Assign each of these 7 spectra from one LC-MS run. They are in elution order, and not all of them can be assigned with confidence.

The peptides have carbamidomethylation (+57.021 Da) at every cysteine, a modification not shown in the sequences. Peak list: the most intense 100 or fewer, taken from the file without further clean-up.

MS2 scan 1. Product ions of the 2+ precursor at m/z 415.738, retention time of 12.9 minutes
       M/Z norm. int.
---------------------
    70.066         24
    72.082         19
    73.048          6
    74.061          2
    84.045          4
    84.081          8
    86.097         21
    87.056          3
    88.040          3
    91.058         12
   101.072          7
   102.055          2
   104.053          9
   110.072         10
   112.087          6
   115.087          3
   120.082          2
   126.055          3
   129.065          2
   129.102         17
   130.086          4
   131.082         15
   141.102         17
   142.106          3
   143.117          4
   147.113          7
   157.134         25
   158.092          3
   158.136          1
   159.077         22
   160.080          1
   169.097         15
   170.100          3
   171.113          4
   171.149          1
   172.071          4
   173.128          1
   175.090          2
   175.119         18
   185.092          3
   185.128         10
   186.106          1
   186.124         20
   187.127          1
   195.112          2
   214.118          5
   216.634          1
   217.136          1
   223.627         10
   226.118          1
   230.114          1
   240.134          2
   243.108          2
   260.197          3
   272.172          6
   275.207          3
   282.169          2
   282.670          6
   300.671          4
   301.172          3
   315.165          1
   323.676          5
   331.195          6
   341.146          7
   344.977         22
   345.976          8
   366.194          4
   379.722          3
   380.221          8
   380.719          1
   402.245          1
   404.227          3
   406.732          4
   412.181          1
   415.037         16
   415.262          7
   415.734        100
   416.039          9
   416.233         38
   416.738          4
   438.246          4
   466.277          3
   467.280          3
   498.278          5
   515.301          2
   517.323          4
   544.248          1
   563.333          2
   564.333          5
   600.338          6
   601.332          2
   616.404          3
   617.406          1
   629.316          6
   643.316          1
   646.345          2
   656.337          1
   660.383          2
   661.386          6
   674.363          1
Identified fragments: 175.119 [y1] | 272.172 [y2] | 515.301 [y4] | 646.345 [y5] | 323.676 [y5++] | 380.221 [y6++] | 185.128 [b2] | 158.092 [y1-NH3] | 498.278 [y4-NH3] | 629.316 [y5-NH3] | 315.165 [y5-NH3++] | 157.134 [a2] | 406.732 [precursor-H2O++] | 415.734 [precursor++] | 70.066 [imm. P] | 86.097 [imm. L/I] | 104.053 [imm. M] | 112.087 [imm. R-NH3] | 158.136 [a2 13C] | 416.233 [precursor++ 13C] | 416.738 [precursor++ 13C2]
Candidates:
  ALMSRPR [70%]

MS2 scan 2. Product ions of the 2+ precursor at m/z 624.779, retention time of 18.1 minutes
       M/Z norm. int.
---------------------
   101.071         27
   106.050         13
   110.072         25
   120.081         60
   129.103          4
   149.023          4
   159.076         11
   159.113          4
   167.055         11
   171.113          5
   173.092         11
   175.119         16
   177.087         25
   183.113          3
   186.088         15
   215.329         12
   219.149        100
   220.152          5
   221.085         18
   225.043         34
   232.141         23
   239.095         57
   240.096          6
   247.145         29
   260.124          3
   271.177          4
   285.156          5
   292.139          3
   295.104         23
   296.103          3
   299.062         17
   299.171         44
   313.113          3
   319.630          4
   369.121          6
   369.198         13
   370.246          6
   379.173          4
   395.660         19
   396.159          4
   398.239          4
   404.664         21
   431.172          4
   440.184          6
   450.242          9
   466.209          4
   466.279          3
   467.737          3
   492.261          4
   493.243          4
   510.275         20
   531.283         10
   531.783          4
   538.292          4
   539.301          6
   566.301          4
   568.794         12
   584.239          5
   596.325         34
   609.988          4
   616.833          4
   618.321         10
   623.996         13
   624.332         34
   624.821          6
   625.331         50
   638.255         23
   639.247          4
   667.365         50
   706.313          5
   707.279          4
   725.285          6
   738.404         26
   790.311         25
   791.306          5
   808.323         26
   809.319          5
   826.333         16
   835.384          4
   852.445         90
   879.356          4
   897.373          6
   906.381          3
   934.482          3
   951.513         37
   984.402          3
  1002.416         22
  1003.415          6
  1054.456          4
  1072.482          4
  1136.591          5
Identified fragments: no ion series assigned
Candidates: none found
Some peaks fit a peptide that may have been co-isolated: IGQVNAAGGIHGR (2+), giving 171.113 [b2] | 175.119 [y1] | 232.141 [y2] | 299.171 [b3] | 369.198 [y3] | 398.239 [b4] | 539.301 [y5] | 596.325 [y6] | 667.365 [y7] | 738.404 [y8] | 852.445 [y9] | 951.513 [y10] | 1136.591 [y12]

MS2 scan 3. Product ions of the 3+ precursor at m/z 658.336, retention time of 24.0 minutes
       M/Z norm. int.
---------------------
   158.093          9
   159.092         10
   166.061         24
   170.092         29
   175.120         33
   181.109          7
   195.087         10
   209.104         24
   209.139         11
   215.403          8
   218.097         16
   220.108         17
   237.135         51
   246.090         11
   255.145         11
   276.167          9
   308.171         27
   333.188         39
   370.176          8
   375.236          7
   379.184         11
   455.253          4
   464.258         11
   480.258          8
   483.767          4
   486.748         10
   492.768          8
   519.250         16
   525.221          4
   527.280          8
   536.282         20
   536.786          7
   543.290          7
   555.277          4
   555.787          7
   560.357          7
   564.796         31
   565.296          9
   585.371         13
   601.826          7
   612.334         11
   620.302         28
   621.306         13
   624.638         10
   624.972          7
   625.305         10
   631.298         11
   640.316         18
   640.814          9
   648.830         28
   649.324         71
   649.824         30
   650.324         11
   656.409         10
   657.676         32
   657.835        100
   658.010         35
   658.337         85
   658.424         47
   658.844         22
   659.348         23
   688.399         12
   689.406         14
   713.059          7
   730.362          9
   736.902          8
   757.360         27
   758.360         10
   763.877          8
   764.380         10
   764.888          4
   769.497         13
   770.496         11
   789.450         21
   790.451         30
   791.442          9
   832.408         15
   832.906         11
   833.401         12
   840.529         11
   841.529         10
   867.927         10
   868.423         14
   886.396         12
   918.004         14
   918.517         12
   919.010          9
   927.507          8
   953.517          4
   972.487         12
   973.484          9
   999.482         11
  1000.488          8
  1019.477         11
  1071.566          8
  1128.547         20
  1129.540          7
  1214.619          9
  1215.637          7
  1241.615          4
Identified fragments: no ion series assigned
Candidates: no reliable match

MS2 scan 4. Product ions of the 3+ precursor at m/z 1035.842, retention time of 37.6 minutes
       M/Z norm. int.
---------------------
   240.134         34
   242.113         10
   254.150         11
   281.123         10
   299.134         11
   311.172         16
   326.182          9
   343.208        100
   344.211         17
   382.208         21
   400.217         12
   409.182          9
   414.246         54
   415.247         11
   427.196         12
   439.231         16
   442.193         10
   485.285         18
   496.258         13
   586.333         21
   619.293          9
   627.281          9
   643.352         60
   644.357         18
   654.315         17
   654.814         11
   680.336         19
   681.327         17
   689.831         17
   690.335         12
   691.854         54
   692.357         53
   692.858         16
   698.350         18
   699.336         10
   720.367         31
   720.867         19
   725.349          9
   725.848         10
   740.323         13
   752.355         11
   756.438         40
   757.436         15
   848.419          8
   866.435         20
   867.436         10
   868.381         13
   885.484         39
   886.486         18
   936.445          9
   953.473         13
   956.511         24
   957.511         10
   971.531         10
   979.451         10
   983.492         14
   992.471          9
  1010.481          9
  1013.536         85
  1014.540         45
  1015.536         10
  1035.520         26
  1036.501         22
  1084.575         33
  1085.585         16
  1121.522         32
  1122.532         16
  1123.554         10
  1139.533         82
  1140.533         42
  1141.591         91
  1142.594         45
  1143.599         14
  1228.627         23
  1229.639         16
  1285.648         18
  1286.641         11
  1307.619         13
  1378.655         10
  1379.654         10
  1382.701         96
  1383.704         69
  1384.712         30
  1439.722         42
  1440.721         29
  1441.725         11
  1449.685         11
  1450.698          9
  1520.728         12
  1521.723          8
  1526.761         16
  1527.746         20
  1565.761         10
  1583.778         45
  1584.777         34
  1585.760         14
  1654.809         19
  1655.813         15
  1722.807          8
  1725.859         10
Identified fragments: no ion series assigned
Candidates: unknown

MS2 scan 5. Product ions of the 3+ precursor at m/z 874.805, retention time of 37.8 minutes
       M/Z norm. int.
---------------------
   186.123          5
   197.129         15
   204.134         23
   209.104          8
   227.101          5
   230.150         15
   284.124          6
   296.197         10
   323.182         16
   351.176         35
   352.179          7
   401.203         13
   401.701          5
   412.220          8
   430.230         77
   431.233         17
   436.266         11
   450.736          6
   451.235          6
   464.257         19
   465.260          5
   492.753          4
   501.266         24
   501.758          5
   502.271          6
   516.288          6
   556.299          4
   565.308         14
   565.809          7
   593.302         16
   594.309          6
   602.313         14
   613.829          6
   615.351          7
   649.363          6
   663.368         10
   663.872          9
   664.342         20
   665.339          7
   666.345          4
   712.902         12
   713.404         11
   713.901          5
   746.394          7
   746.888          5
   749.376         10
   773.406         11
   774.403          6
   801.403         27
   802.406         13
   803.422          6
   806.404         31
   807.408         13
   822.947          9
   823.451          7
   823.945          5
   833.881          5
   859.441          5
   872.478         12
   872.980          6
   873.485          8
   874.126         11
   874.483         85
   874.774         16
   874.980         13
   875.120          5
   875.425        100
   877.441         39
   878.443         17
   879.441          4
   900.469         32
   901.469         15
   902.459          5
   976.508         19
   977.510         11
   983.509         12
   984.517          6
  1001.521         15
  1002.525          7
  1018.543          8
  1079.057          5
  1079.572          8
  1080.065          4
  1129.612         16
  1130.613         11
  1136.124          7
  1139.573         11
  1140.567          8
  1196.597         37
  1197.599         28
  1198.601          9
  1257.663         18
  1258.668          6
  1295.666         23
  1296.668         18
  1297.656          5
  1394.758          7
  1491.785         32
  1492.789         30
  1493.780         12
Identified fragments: no ion series assigned
Candidates: not identified
Some peaks fit a peptide that may have been co-isolated: AAAHIEAHVTKPVVGYVAGFTAPEGK (3+), giving 204.134 [y2] | 351.176 [b4] | 430.230 [y4] | 501.266 [y5] | 593.302 [b6] | 602.313 [y6] | 664.342 [b7] | 801.403 [b8] | 806.404 [y8] | 877.441 [y9] | 900.469 [b9] | 976.508 [y10] | 1001.521 [b10] | 1129.612 [b11] | 1139.573 [y11] | 1196.597 [y12] | 1295.666 [y13] | 1491.785 [y15]

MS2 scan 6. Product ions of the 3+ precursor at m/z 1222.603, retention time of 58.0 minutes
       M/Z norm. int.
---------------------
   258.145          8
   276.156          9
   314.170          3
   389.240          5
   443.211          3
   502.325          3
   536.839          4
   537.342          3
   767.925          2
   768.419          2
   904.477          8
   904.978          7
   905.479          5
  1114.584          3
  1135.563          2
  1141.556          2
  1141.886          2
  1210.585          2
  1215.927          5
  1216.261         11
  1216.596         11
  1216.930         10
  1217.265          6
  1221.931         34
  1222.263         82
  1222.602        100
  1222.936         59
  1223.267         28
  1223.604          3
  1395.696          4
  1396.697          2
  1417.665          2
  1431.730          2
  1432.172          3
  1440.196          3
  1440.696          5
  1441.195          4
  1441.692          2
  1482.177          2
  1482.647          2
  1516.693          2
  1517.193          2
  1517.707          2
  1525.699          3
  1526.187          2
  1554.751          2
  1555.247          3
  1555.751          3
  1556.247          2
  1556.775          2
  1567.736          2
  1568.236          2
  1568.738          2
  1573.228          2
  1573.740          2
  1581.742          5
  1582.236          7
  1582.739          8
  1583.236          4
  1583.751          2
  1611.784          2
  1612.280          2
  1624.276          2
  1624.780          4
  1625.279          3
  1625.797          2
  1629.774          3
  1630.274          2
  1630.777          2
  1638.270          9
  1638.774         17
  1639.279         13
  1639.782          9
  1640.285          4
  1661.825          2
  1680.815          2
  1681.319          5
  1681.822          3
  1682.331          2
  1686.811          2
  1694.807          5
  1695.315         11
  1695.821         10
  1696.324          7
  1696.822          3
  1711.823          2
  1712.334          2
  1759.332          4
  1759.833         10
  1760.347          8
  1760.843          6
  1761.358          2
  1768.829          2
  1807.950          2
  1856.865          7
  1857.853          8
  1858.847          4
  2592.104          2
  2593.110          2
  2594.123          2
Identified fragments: no ion series assigned
Candidates: unidentified

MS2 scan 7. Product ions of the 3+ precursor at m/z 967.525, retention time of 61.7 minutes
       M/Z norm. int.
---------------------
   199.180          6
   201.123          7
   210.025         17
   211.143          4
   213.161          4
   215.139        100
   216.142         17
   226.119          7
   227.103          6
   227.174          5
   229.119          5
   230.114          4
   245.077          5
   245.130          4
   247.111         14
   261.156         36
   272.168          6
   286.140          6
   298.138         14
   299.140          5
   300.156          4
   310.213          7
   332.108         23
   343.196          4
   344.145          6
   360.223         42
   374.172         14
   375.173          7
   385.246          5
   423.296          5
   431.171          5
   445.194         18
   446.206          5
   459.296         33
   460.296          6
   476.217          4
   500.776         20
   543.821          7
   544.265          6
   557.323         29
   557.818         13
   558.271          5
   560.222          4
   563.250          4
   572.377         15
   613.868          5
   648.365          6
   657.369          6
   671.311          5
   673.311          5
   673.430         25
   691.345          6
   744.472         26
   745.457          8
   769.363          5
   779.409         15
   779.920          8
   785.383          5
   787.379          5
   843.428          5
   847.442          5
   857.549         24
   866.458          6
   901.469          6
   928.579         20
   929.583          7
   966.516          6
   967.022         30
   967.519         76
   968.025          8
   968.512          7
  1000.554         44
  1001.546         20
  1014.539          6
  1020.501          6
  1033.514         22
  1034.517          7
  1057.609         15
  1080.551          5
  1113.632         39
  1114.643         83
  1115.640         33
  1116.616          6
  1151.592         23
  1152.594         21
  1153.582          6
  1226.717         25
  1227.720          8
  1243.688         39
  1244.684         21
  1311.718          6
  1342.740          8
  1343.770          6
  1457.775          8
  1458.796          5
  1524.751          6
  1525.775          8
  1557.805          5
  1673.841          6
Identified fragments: no ion series assigned
Candidates: none found
Some peaks fit a peptide that may have been co-isolated: VM(+15.99)QTSKPLVIISEDVEGEALATLVVNK (3+), giving 247.111 [b2] | 261.156 [y2] | 360.223 [y3] | 375.173 [b3] | 476.217 [b4] | 563.250 [b5] | 572.377 [y5] | 691.345 [b6] | 857.549 [y8] | 928.579 [y9] | 1000.554 [b9] | 1113.632 [b10] | 1114.643 [y11] | 1226.717 [b11] | 1243.688 [y12] | 1457.775 [y14]

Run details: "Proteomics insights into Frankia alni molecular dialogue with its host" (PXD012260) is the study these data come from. Source species: Frankia alni ACN14a. Experimental condition: strain: ACN14a. Digestion was done with trypsin. The instrument in this experiment was Q Exactive.